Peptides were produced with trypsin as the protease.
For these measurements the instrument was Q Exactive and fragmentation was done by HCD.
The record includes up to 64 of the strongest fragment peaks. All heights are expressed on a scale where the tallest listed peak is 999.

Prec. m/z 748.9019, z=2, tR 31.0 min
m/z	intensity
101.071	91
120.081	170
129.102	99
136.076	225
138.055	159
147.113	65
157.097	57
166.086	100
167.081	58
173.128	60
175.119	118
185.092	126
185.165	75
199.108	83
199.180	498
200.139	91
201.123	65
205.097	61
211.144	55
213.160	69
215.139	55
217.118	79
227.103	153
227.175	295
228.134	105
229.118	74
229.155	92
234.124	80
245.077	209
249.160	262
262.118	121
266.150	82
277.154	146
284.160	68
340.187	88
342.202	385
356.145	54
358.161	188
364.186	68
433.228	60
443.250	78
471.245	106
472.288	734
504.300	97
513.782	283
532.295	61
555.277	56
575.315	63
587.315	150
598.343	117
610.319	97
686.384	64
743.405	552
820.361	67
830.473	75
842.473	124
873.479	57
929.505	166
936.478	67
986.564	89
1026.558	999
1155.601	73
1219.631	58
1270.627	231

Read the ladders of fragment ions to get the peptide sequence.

For precursor m/z 748.9019 and charge 2+: neutral mass 1495.789 Da.

From the C-terminus, the y series, with water plus one proton (19.018) as its origin:
y1 175.119: +156.101 = R
y(n) 472.288: +297.169 = an open gap
y(n) 587.315: +115.027 = D
y(n) 686.384: +99.069 = V
y(n) 743.405: +57.021 = G
y(n) 842.473: +99.068 = V
y(n) 929.505: +87.032 = S
y(n) 1026.558: +97.053 = P
y(n) 1155.601: +129.043 = E
y(n) 1270.627: +115.026 = D
Last y ion to whole peptide (MH+): 226.17 = a gap consistent with L/I + L/I

b ions: N-terminus first, starting mass one proton (1.007):
b2 227.175: +226.168 = a gap consistent with L/I + L/I
b3 342.202: +115.027 = D
b4 471.245: +129.043 = E

These singly charged ions give only part of the sequence: <226.168>DEPSVGVD<297.169>R.

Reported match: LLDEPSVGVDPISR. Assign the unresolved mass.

LL weighs 226.168, for the gap of 226.168.
PIS weighs 297.169, for the gap of 297.169.
The peptide's calculated mass is 1495.788 Da.

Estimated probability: 0.99
Peak assignments: int. VG-CO = 129.102, int. VG = 157.097, int. PS-H2O = 167.081, int. IS-CO = 173.128, y1 = 175.119, int. PS = 185.092, int. EP-CO = 199.108, a2 = 199.180, int. IS = 201.123, int. PI = 211.144, int. EP = 227.103, b2 = 227.175, int. LD = 229.118, int. DE = 245.077, int. PSV-H2O = 266.150, int. PSV = 284.160, b3 = 342.202, int. LDE = 358.161, a4 = 443.250, b4 = 471.245, y4 = 472.288, y10^2+ = 513.782, int. PSVGVD = 555.277, y5 = 587.315, y6 = 686.384, y7 = 743.405, y8 = 842.473, y9 = 929.505, y10 = 1026.558, y11 = 1155.601, y12 = 1270.627